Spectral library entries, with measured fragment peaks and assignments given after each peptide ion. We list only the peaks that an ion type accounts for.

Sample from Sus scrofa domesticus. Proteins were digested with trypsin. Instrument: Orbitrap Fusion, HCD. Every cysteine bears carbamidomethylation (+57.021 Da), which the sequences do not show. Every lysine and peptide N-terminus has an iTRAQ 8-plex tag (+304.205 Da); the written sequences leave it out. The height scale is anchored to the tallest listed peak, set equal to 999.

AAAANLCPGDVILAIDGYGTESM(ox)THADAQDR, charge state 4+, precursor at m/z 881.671
    133.043   250 immonium C(cam)
    136.076   226 immonium Y
    155.082   76 int(PG)
    157.134   97 int(LA-CO)
    175.119   250 y1
    185.128   81 int(LA)
    186.087   75 int(AN)
    227.176   93 int(IL)
    270.109   999 int(PGD)
    298.213   73 int(ILA)
    369.177   497 int(PGDV)
    376.244   281 b1
    430.140   141 int(CPGD)
    447.282   291 b2
    482.262   175 int(PGDVI)
    489.242   408 y4
    518.319   417 b3
    589.357   361 b4
    604.268   163 y5
    675.302   220 y6
    685.795   72 y13-CH4SO++
    703.400   924 b5
    717.800   67 y13++
    788.487   77 a6
    795.840   82 y15-CH4SO++
    812.366   203 y7
    816.485   574 b6
    827.844   90 y15++
    913.408   145 y8
    948.519   118 a7
    976.515   678 b7
    1083.480   131 y10-CH4SO
    1147.482   70 y10
    1245.614   115 b10
    1344.690   67 b11
    1370.591   99 y13-CH4SO
Chance of being right: 99%